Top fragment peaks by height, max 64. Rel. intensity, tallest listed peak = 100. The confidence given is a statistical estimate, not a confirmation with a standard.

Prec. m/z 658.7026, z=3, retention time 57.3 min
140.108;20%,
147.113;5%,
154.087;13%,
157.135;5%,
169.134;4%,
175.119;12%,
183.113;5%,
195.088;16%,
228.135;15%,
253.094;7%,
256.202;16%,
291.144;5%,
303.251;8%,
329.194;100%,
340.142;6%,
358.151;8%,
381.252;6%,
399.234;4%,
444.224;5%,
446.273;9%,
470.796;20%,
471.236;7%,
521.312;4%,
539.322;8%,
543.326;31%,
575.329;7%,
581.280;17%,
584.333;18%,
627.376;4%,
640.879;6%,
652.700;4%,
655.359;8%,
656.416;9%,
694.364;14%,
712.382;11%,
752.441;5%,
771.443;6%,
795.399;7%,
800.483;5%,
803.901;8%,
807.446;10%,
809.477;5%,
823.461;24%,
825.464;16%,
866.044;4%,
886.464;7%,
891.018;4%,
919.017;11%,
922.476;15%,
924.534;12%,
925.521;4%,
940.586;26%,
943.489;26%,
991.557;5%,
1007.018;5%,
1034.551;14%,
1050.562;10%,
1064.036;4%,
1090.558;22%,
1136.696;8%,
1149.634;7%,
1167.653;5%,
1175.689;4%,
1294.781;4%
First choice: HGYIK[Propionyl]GIVKDIIHDPGR
Estimated confidence: strong, 90%
Alternatives: none in contention
Mods: propionylation on K5; Chemical formula: C90H144N26O24; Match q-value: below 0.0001; Protein: Large ribosomal subunit protein uL2 (RPL8, P62917)
Interpreted peaks:
140.108;20% = unknown,
147.113;5% = unknown,
154.087;13% = unknown,
157.135;5% = unknown,
169.134;4% = unknown,
175.119;12% = y1+,
183.113;5% = unknown,
195.088;16% = b2+,
228.135;15% = unknown,
253.094;7% = int(HD),
256.202;16% = unknown,
291.144;5% = y5++,
303.251;8% = unknown,
329.194;100% = y3+,
340.142;6% = b3-H2O+,
358.151;8% = b3+,
381.252;6% = unknown,
399.234;4% = unknown,
444.224;5% = y4+,
446.273;9% = unknown,
470.796;20% = unknown,
471.236;7% = b4+,
521.312;4% = unknown,
539.322;8% = unknown,
543.326;31% = unknown,
575.329;7% = y10++,
581.280;17% = y5+,
584.333;18% = b10++,
627.376;4% = unknown,
640.879;6% = b11++,
652.700;4% = prec-H2O+++,
655.359;8% = b5+,
656.416;9% = unknown,
694.364;14% = y6+,
712.382;11% = b6+,
752.441;5% = y13++,
771.443;6% = unknown,
795.399;7% = unknown,
800.483;5% = unknown,
803.901;8% = unknown,
807.446;10% = y7+,
809.477;5% = unknown,
823.461;24% = b14++,
825.464;16% = b7+,
866.044;4% = unknown,
886.464;7% = unknown,
891.018;4% = unknown,
919.017;11% = y16++,
922.476;15% = y8+,
924.534;12% = b8+,
925.521;4% = unknown,
940.586;26% = unknown,
943.489;26% = unknown,
991.557;5% = unknown,
1007.018;5% = unknown,
1034.551;14% = unknown,
1050.562;10% = y9+,
1064.036;4% = unknown,
1090.558;22% = unknown,
1136.696;8% = unknown,
1149.634;7% = y10+,
1167.653;5% = b10+,
1175.689;4% = unknown,
1294.781;4% = unknown

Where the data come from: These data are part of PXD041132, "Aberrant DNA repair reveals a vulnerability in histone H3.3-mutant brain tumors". The biological material was derived from Homo sapiens. Protein cleavage by trypsin. Acquisition details: instrument Q Exactive HF, fragmentation HCD.